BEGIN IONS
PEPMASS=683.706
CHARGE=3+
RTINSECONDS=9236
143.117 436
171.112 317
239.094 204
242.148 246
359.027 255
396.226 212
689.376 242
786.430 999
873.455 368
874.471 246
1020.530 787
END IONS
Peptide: AVAATIGANFIFSPASGIVDK [0.90]
Mods: none
Formula: C94H149N23O28
Calculated mass: 2048.0942 Da
Matched intensity: 84%
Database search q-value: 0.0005
Protein: 26S proteasome subunit RPT4 (RPT4, P53549)
Observed mass: 2048.096 Da
Order not fixed by the main ion series: A1-V2, A4-I11, A15-K21
Fragment ions:
143.117  a2
171.112  b2
242.148  b3
396.226  b5-H2O
689.376  y7
786.430  y8
873.455  y9
1020.530  y10

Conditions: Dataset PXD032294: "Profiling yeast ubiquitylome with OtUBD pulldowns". The origin of the sample is Saccharomyces cerevisiae. Conditions of this sample: material: whole cell lysate, affinity pulldown eluate; medium: YPD; time: mid-exponential phase. Digestion: trypsin. Data were collected on Q Exactive.